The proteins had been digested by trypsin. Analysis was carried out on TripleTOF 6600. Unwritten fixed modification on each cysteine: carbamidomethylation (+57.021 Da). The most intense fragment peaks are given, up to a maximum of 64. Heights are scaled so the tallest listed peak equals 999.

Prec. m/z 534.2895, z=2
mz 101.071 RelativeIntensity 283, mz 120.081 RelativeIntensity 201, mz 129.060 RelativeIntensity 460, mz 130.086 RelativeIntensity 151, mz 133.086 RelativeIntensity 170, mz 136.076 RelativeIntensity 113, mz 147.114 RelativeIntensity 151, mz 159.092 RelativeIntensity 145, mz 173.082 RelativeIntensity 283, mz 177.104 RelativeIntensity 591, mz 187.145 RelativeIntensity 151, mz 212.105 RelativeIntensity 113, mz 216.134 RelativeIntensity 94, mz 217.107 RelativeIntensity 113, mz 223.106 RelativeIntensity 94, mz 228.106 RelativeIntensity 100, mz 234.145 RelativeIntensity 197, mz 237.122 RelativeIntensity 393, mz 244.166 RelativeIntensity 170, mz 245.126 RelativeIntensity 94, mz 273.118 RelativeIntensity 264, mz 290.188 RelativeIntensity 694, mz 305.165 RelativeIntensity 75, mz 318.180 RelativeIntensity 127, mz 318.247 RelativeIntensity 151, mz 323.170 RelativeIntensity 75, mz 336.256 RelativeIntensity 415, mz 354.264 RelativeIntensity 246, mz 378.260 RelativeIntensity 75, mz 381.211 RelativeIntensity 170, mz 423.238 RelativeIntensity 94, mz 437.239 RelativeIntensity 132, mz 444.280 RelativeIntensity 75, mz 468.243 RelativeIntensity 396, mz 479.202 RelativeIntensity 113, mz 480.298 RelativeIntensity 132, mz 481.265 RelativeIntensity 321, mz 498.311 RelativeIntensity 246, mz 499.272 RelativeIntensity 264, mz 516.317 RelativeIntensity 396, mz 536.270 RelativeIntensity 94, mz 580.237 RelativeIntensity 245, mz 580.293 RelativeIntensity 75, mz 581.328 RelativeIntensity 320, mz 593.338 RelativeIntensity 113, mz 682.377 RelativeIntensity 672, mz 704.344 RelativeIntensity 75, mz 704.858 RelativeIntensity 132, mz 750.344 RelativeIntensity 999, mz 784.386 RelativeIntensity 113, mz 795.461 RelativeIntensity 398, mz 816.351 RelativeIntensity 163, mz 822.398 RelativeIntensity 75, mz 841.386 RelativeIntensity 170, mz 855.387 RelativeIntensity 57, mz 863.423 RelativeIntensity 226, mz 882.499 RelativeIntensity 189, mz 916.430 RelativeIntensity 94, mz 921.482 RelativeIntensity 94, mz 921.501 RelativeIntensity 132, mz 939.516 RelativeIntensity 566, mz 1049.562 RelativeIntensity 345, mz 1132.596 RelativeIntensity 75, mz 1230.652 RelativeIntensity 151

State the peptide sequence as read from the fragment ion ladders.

Neutral mass 1066.564 Da (precursor m/z 534.2895, 2+).

y ions read from the C-terminal end; the starting point is water plus a proton (19.018):
y1 147.114: +128.096 = K
y2 234.145: +87.031 = S
y3 381.211: +147.066 = F
y4 468.243: +87.032 = S
y5 581.328: +113.085 = L/I
y6 682.377: +101.049 = T
y7 795.461: +113.084 = L/I
y8 882.499: +87.038 = S
y9 939.516: +57.017 = G
Last y ion to whole peptide (MH+): 128.06 = a gap consistent with Q, or A + G

b series from the N-terminal end, starting value H+ (1.007):
b? 273.118: +272.111 = an unassigned stretch
b? 921.482: +648.364 = an unassigned stretch
Subtracting water and the last b ion from MH+: 128.08 = K

What the steps support is <gap 128.06>GSLTLSFSK; they leave the rest open. L stands for leucine or isoleucine, which have the same mass.

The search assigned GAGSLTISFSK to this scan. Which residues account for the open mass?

GA accounts for the 128.06 gap (calc. 128.059).
The whole peptide comes to 1066.566 Da, against 1066.564 measured.

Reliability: 99%
Assigned peaks:
m/z 147.114: y1
m/z 234.145: y2
m/z 381.211: y3
m/z 468.243: y4
m/z 581.328: y5
m/z 682.377: y6
m/z 795.461: y7
m/z 882.499: y8
m/z 939.516: y9
m/z 273.118: b4
m/z 921.482: b10
m/z 130.086: y1-NH3
m/z 216.134: y2-H2O
m/z 921.501: y9-H2O
m/z 101.071: a2
m/z 245.126: a4
m/z 120.081: imm(F)